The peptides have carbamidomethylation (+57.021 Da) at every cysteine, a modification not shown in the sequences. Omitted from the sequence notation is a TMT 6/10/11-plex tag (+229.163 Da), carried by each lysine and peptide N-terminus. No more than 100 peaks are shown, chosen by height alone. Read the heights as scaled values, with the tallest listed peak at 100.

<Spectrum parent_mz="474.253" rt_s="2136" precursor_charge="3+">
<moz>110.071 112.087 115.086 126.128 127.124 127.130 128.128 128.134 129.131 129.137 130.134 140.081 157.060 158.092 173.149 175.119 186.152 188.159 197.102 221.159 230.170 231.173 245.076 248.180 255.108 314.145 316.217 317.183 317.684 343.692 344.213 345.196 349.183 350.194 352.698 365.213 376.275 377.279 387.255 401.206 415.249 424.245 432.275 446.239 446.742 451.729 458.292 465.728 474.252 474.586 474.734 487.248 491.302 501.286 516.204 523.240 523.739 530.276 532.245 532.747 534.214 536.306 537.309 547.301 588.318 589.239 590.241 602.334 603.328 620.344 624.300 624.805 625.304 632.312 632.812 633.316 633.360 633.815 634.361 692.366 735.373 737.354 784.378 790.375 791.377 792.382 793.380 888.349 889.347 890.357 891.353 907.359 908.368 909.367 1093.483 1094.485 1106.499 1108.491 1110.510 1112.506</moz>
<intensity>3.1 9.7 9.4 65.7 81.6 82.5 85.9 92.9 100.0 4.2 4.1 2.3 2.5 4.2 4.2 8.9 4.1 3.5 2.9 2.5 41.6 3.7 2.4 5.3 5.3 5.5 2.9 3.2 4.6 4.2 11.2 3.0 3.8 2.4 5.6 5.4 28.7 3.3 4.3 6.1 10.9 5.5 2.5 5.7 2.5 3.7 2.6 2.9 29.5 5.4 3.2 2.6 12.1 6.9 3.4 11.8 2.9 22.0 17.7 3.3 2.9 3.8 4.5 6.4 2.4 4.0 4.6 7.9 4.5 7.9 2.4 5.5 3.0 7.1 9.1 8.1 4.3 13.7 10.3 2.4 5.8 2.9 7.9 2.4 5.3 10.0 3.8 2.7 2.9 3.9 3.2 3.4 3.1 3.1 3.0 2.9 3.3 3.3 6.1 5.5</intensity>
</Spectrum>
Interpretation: NADRDEDK (0.99)
Theoretical neutral mass: 1419.7360 Da
Intensity explained: 71%
Backbone bonds with an ion: 7 of 7
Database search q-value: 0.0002
Observed mass: 1419.737 Da
Residues whose order the peaks leave open: none
Assignments:
112.087	imm(R-NH3)
126.128	tag reporter
127.124	tag reporter
127.130	tag reporter
128.128	tag reporter
128.134	tag reporter
129.131	tag reporter
129.137	tag reporter
130.134	tag reporter
230.170	whole tag
231.173	whole tag 13C
316.217	a1
343.692	b4^2+
344.213	b1
376.275	y1
377.279	y1 13C
387.255	a2
401.206	b5^2+
415.249	b2
446.239	y5^2+
446.742	y5^2+ 13C
465.728	b6^2+
474.252	prec^3+
474.586	prec^3+ 13C
491.302	y2
516.204	DRDE internal
523.240	b7^2+
523.739	b7^2+ 13C
530.276	b3
602.334	y3-H2O
620.344	y3
735.373	y4
784.378	b5-NH3

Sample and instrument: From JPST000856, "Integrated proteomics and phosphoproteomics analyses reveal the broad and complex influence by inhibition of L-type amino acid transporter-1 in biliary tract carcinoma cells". The sample originates from Homo sapiens. Sample details: strain: KKU-055; material: biliary tract cancer cells; extract: whole proteome. Enzyme used for proteolysis: trypsin. Instrument for these spectra: Q Exactive.